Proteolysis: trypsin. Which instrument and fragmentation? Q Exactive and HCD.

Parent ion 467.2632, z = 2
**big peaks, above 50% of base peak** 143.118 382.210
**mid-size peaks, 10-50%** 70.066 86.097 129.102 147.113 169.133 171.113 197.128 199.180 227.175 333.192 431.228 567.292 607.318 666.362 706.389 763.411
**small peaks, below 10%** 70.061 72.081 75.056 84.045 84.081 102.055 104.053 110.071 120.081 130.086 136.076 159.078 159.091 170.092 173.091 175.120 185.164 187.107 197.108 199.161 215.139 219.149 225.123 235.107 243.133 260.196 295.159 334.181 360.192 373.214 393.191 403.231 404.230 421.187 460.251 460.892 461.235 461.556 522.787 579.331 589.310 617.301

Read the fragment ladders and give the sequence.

The precursor at m/z 467.2632 with charge 2+ has a neutral mass of 932.512 Da.

Here is the y series, read from the C-terminus and starting from water plus a proton (19.018):
y1 147.113: +128.095 = K
y2 333.192: +186.079 = W
y3 404.230: +71.038 = A
y4 567.292: +163.062 = Y
y5 666.362: +99.070 = V
y6 763.411: +97.049 = P
Difference between MH+ and the last y ion: 170.11 = perhaps A + V, or G + L/I (order unknown)

Result: {170.11}PVYAWK, incomplete where a mass is shown.

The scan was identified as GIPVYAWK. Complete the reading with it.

- GI: calculated 170.106, observed 170.11
The peptide's calculated mass is 932.512 Da.

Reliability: 0.99
Identified fragments: y6++ (382.210) | a2 (143.118) | immonium L/I (86.097) | internal PV-CO (169.133) | y4 (567.292) | immonium P (70.066) | internal PV (197.128) | y6 (763.411) | b2 (171.113) | y5 (666.362) | y1 (147.113) | y2 (333.192) | y1-H2O (129.102) | internal PVYA (431.228) | immonium W (159.091) | internal PVY (360.192) | y3 (404.230) | immonium V (72.081) | y1-NH3 (130.086) | immonium K-NH3 (84.081) | immonium Y (136.076) | internal YA (235.107) | internal YAW (421.187)